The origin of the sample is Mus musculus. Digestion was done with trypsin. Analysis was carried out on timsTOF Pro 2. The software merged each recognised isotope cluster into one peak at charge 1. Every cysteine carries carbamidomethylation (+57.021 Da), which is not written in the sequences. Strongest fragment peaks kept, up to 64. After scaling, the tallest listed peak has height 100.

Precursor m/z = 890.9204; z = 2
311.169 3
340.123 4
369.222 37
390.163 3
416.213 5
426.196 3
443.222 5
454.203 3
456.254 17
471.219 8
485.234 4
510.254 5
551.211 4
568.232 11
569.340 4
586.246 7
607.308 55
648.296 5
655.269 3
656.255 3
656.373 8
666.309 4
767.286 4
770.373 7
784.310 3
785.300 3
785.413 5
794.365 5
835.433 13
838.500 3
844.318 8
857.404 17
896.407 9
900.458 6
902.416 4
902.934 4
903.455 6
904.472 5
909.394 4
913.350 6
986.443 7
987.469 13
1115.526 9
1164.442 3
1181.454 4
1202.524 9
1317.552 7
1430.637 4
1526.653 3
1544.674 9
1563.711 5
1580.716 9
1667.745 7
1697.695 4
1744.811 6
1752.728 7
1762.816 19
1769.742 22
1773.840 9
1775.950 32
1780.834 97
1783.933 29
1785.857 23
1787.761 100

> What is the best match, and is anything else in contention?
LSQSSYQDSESLSPPR, probability 0.99

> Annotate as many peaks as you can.
369.222 (y3), 456.254 (y4), 569.340 (y5), 656.373 (y6), 785.413 (y7), 987.469 (y9), 1115.526 (y10), 1580.716 (y14), 1667.745 (y15), 416.213 (b4), 666.309 (b6), 794.365 (b7), 909.394 (b8), 311.169 (b3-18), 485.234 (b5-18), 648.296 (b6-18), 1780.834 (prec)